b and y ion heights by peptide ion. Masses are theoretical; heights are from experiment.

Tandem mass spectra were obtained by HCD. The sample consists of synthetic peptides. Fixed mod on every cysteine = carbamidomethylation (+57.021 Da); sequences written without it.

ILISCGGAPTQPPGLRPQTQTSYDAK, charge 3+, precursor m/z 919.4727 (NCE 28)
1. mz:147.113 | i:41 | id:y1
2. mz:218.150 | i:52 | id:y2
3. mz:227.175 | i:440 | id:b2
4. mz:340.259 | i:72 | id:b3
5. mz:427.292 | i:47 | id:b4
6. mz:583.272 | i:45 | id:y5
7. mz:587.322 | i:28 | id:b5
8. mz:829.928 | i:569 | id:y15^2
9. mz:913.426 | i:111 | id:y8
10. mz:944.482 | i:57 | id:y17^2
11. mz:970.503 | i:36 | id:b10
12. mz:993.008 | i:999 | id:y18^2
13. mz:1028.526 | i:89 | id:y19^2
14. mz:1057.037 | i:148 | id:y20^2
15. mz:1085.548 | i:426 | id:y21^2
16. mz:1165.563 | i:195 | id:y22^2
17. mz:1209.079 | i:426 | id:y23^2
18. mz:1265.621 | i:196 | id:y24^2

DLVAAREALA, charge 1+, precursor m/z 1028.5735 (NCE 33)
1. mz:203.139 | i:9 | id:y2
2. mz:229.118 | i:181 | id:b2
3. mz:328.187 | i:287 | id:b3
4. mz:399.224 | i:197 | id:b4
5. mz:403.219 | i:7 | id:y4
6. mz:470.261 | i:102 | id:b5
7. mz:559.320 | i:69 | id:y5
8. mz:626.362 | i:202 | id:b6
9. mz:630.357 | i:70 | id:y6
10. mz:701.394 | i:53 | id:y7
11. mz:755.405 | i:97 | id:b7
12. mz:800.462 | i:41 | id:y8
13. mz:826.442 | i:75 | id:b8
14. mz:913.547 | i:999 | id:y9
15. mz:939.526 | i:161 | id:b9

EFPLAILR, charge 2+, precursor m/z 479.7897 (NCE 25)
1. mz:175.119 | i:15 | id:y1
2. mz:277.118 | i:51 | id:b2
3. mz:288.203 | i:84 | id:y2
4. mz:341.734 | i:999 | id:y6^2
5. mz:374.171 | i:4 | id:b3
6. mz:401.287 | i:72 | id:y3
7. mz:415.268 | i:12 | id:y7^2
8. mz:472.324 | i:193 | id:y4
9. mz:585.408 | i:90 | id:y5
10. mz:682.461 | i:381 | id:y6

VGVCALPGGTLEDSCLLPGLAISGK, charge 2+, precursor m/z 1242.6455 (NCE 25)
1. mz:291.166 | i:69 | id:y3
2. mz:404.250 | i:87 | id:y4
3. mz:475.287 | i:114 | id:y5
4. mz:487.233 | i:158 | id:b5
5. mz:600.317 | i:638 | id:b6
6. mz:742.446 | i:843 | id:y8
7. mz:855.530 | i:119 | id:y9
8. mz:942.990 | i:422 | id:y19^2
9. mz:968.614 | i:22 | id:y10
10. mz:999.532 | i:100 | id:y20^2
11. mz:1115.066 | i:67 | id:y22^2
12. mz:1215.677 | i:67 | id:y12
13. mz:1269.614 | i:37 | id:b13
14. mz:1330.703 | i:63 | id:y13
15. mz:1459.746 | i:78 | id:y14
16. mz:1572.830 | i:27 | id:y15
17. mz:1629.761 | i:85 | id:b16
18. mz:1673.878 | i:24 | id:y16
19. mz:1730.899 | i:31 | id:y17
20. mz:1742.845 | i:352 | id:b17
21. mz:1787.921 | i:61 | id:y18
22. mz:1884.974 | i:999 | id:y19

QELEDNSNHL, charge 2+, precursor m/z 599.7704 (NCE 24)
1. mz:132.102 | i:12 | id:y1
2. mz:258.108 | i:360 | id:b2
3. mz:269.161 | i:106 | id:y2
4. mz:371.193 | i:136 | id:b3
5. mz:383.204 | i:85 | id:y3
6. mz:414.678 | i:71 | id:y7^2
7. mz:470.236 | i:239 | id:y4
8. mz:471.220 | i:380 | id:y8^2
9. mz:500.235 | i:49 | id:b4
10. mz:534.223 | i:152 | id:b9^2
11. mz:535.741 | i:10 | id:y9^2
12. mz:584.279 | i:403 | id:y5
13. mz:615.262 | i:31 | id:b5
14. mz:699.306 | i:999 | id:y6
15. mz:729.305 | i:9 | id:b6
16. mz:816.337 | i:6 | id:b7
17. mz:828.348 | i:715 | id:y7
18. mz:930.380 | i:13 | id:b8
19. mz:941.432 | i:673 | id:y8
20. mz:1070.475 | i:79 | id:y9

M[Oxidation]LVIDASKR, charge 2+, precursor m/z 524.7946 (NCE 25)
1. mz:175.119 | i:67 | id:y1
2. mz:261.127 | i:631 | id:b2
3. mz:303.214 | i:12 | id:y2
4. mz:345.201 | i:18 | id:y6^2
5. mz:360.195 | i:746 | id:b3
6. mz:390.246 | i:37 | id:y3
7. mz:394.735 | i:118 | id:y7^2
8. mz:451.277 | i:29 | id:y8^2
9. mz:461.283 | i:168 | id:y4
10. mz:473.279 | i:66 | id:b4
11. mz:576.310 | i:368 | id:y5
12. mz:588.306 | i:46 | id:b5
13. mz:659.343 | i:11 | id:b6
14. mz:689.394 | i:999 | id:y6
15. mz:746.375 | i:5 | id:b7
16. mz:788.462 | i:719 | id:y7
17. mz:874.470 | i:7 | id:b8
18. mz:901.547 | i:65 | id:y8